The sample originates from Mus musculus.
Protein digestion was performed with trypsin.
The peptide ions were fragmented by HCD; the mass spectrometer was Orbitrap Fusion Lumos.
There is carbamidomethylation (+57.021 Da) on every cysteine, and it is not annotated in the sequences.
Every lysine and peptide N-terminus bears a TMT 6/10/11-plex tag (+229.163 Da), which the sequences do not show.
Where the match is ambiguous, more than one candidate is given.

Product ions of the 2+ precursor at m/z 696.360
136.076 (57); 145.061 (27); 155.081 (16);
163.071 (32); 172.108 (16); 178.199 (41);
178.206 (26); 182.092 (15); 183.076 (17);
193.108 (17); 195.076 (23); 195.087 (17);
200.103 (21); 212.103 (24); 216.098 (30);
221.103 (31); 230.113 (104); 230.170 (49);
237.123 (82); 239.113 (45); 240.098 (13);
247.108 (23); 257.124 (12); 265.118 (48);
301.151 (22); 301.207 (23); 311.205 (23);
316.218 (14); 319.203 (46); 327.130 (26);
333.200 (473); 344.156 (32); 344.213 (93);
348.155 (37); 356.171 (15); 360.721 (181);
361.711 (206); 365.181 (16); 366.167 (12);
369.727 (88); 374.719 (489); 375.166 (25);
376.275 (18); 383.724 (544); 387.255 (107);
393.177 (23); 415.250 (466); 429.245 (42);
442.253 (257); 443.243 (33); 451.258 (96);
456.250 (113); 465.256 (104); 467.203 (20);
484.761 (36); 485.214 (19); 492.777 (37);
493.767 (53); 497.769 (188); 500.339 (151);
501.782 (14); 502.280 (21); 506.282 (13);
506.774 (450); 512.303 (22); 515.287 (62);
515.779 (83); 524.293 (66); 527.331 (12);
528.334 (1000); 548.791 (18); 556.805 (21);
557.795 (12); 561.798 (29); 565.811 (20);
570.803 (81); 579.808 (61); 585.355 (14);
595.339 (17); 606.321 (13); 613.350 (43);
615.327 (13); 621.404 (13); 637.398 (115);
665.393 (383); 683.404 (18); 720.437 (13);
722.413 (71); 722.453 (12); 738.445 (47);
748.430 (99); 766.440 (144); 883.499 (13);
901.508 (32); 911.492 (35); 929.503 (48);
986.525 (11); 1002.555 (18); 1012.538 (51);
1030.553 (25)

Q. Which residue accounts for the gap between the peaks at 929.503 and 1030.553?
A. Difference 101.050, in line with threonine (T) (residue mass 101.048).

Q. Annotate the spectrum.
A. 163.071 y(2); 344.213 b(1); 415.250 b(2); 528.334 b(3); 665.393 b(4); 766.440 b(5); 383.724 b(5)(2+); 929.503 b(6); 465.256 b(6)(2+); 1030.553 b(7); 515.779 b(7)(2+); 579.808 b(8)(2+); 615.327 b(9)(2+); 145.061 y(2)-18; 216.098 y(3)-18; 344.156 y(4)-18; 748.430 b(5)-18; 374.719 b(5)-18(2+); 911.492 b(6)-18; 456.250 b(6)-18(2+); 1012.538 b(7)-18; 506.774 b(7)-18(2+); 570.803 b(8)-18(2+); 606.321 b(9)-18(2+); 316.218 a(1); 387.255 a(2); 500.339 a(3); 637.398 a(4); 738.445 a(5); 901.508 a(6); 1002.555 a(7); 172.108 int QA-28; 200.103 int QA; 212.103 int TQ-18; 221.103 int HT-18; 230.113 int TQ; 237.123 int TY-28; 239.113 int HT; 247.108 int TY-18; 257.124 int QAG; 265.118 int TY; 301.151 int TQA; 348.155 int TYT-18; 366.167 int TYT; 375.166 int YTQ-18; 393.177 int YTQ; 136.076 imm Y; 230.170 cleaved tag

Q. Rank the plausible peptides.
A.
1) NAIHTYTQAGS [99%]

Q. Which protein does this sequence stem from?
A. Catalase (Cat, P24270), residues 507 to 517.

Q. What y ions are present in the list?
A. y2.